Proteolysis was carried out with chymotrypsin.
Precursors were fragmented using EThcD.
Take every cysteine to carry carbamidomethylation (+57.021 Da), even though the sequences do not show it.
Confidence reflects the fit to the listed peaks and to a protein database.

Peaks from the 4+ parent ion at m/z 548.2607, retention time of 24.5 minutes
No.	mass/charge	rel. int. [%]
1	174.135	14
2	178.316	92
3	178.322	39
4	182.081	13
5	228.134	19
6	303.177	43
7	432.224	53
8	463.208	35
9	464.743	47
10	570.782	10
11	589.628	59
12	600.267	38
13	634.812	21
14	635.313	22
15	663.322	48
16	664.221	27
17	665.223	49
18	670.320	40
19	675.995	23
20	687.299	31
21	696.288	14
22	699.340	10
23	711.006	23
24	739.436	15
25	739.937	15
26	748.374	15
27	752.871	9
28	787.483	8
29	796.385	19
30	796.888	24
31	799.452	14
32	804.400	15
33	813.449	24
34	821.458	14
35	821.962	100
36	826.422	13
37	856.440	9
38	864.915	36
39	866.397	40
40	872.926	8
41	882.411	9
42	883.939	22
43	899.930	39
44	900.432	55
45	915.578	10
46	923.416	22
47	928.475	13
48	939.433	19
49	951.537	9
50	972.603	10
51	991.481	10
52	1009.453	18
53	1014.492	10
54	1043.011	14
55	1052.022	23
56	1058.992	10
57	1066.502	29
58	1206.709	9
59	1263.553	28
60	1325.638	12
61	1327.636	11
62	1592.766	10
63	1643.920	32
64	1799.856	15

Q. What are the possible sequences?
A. RECHSKLDPQGAVRDCVY
Confidence: 99%
Other candidates: none close

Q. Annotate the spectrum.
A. 174.135 -> c1, 182.081 -> y1, 228.134 -> int(GAV), 303.177 -> c2, 463.208 -> c3, 464.743 -> c7++, 570.782 -> c9++, 589.628 -> c15+++, 600.267 -> c4, 634.812 -> c10++, 635.313 -> c10++ M+1, 663.322 -> c11++, 670.320 -> b17+++, 675.995 -> c17+++, 687.299 -> c5, 696.288 -> z5, 748.374 -> c13++, 752.871 -> z13++, 796.385 -> z14++, 796.888 -> z14++ M+1, 804.400 -> y14++, 826.422 -> c14++, 864.915 -> z15++, 866.397 -> z7, 872.926 -> y15++, 882.411 -> y7, 883.939 -> c15++, 923.416 -> z8, 928.475 -> c7, 939.433 -> y8, 1009.453 -> z17++, 1263.553 -> z11, 1325.638 -> c11, 1592.766 -> z14+H

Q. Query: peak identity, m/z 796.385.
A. Ion: z14++. m/z: 796.385. Corresponds to the last 14 residues (SKLDPQGAVRDCVY), charge 2+.

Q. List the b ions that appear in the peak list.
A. b17.

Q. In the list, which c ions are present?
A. c1, c2, c3, c4, c5, c7, c9, c10, c11, c13, c14, c15 and c17.